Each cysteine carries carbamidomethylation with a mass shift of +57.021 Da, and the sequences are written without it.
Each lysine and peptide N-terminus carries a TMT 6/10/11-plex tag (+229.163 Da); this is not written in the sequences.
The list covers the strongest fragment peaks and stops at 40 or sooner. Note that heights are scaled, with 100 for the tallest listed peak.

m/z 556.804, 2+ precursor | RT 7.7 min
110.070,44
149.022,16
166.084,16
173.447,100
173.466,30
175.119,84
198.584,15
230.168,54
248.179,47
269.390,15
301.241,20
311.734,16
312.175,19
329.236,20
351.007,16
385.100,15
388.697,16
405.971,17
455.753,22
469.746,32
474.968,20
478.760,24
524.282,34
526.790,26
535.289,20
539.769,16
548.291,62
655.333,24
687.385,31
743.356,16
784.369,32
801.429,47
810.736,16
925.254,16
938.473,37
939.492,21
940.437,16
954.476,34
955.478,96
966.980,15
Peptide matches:
* VETQNHR 90%
Monoisotopic mass: 1111.5937 Da
Bond coverage: 5 of 6
Peaks accounted for:
175.119,y1+
312.175,y2+
655.333,y5+
784.369,y6+
329.236,b1+
687.385,b4+
801.429,b5+
938.473,b6+
469.746,b6++
301.241,a1+
548.291,precursor-NH3++
110.070,imm(H)
230.168,tag ion

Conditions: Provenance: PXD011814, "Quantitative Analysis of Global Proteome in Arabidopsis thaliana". In terms of species, the sample is from Arabidopsis thaliana. Experimental condition: material: seedling. Protein digestion was performed with trypsin. Mass spectrometer Q Exactive, fragmentation HCD.